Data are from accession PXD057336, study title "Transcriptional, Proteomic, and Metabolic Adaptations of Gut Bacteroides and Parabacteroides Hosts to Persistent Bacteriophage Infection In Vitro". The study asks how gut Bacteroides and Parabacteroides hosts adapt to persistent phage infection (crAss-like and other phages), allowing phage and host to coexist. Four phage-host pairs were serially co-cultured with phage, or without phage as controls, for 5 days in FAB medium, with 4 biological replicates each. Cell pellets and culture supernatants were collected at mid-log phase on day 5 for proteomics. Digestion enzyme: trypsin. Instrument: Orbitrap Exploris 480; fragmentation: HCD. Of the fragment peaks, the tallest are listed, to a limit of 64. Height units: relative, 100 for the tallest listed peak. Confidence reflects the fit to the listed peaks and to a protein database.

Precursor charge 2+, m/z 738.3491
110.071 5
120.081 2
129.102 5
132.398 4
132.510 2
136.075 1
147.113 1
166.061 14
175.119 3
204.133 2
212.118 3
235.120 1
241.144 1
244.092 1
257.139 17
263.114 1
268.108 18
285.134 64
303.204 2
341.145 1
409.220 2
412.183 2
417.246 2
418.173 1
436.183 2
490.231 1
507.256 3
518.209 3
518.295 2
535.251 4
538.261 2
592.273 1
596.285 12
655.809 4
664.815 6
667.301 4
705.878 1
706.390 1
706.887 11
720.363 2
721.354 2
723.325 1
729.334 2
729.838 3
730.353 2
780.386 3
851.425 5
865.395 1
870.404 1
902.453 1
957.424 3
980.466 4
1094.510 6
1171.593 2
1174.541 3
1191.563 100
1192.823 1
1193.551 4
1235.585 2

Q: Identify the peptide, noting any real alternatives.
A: FHPNEAIEEAYR - 99%

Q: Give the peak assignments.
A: [(175.119, "y1 +R"), (409.220, "y3 +AY"), (538.261, "y4 +E"), (667.301, "y5 +E"), (780.386, "y6 +I"), (851.425, "y7 +A"), (980.466, "y8 +E"), (1094.510, "y9 +N"), (1191.563, "y10 +P"), (596.285, "y10^2+"), (664.815, "y11^2+ +H"), (285.134, "b2 +FH"), (1174.541, "y10-NH3"), (655.809, "y11-H2O^2+"), (257.139, "a2"), (729.838, "precursor-NH3^2+"), (235.120, "HP internal"), (244.092, "NE internal"), (341.145, "PNE internal"), (412.183, "PNEA internal"), (110.071, "imm. H"), (120.081, "imm. F"), (136.075, "imm. Y")]

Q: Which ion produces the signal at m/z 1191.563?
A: m/z 1191.563, ion y10, the last 10 residues (PNEAIEEAYR), charge 1+.

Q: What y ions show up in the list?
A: y1, y3, y4, y5, y6, y7, y8, y9, y10 and y11.

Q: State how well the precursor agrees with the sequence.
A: Calculation gives m/z 738.3493, hence an error of -0.3 ppm.

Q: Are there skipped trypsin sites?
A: There are none.